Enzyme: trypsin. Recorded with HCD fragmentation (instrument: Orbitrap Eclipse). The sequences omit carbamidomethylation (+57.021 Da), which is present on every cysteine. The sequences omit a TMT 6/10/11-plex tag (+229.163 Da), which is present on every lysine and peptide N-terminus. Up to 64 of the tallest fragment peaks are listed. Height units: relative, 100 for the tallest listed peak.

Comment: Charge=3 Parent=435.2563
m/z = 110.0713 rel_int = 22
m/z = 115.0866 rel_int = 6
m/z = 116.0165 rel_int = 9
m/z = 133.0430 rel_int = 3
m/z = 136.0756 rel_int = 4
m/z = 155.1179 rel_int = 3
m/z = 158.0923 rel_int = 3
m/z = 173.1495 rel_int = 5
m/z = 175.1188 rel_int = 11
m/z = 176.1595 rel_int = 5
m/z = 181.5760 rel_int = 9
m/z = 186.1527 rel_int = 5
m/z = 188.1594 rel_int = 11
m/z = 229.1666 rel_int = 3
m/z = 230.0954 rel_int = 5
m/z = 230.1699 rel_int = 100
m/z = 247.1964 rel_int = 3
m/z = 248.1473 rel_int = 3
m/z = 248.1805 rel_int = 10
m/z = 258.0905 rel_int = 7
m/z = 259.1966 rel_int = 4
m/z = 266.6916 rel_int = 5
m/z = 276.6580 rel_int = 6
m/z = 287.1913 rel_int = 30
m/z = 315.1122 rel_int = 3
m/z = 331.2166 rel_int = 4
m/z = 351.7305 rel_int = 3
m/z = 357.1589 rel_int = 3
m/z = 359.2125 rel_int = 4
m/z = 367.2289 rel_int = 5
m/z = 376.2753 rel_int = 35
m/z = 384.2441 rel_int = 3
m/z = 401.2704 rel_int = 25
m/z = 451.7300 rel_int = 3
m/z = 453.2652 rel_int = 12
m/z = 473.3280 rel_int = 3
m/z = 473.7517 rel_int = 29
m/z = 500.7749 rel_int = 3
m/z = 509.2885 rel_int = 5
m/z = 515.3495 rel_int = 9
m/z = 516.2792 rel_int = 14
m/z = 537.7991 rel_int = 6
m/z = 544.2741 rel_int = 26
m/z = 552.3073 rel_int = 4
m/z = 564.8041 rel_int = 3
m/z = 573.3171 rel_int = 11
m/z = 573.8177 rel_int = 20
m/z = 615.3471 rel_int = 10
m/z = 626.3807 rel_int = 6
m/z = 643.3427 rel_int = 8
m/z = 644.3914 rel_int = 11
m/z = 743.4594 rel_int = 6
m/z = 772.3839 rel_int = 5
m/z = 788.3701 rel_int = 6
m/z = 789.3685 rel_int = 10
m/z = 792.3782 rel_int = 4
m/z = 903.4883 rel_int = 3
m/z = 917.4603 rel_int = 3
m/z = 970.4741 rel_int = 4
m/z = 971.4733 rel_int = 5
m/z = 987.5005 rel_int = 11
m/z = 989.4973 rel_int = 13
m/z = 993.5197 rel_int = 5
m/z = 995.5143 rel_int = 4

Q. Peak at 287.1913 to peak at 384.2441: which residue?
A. A residue mass of 97.0528, that of proline (P), matches the observed gap of 97.0528.

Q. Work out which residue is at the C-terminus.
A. Lysine (K).

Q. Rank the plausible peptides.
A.
  GPCVERK	0.99

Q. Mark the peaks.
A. 376.2753 is y_1 +K, 266.6916 is y_2++ +R, 331.2166 is y_3++ +E, 509.2885 is y_6++ +PCV, 287.1913 is b_1 +G, 384.2441 is b_2 +P, 544.2741 is b_3 +C, 643.3427 is b_4 +V, 772.3839 is b_5 +E, 515.3495 is y_2-NH3, 644.3914 is y_3-NH3, 743.4594 is y_4-NH3, 903.4883 is y_5-NH3, 500.7749 is y_6-NH3++, 259.1966 is a_1, 516.2792 is a_3, 615.3471 is a_4, 357.1589 is internal PCV, 133.0430 is immonium C(cam), 230.1699 is intact tag

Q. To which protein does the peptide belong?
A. Stannin (Snn, P61807), residues 69 to 75.

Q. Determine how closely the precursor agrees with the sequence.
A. Theory gives m/z 435.2567; the error is then -1.0 ppm.

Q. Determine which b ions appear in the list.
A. b1, b2, b3, b4 and b5.

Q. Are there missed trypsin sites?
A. After R6; 1 in total.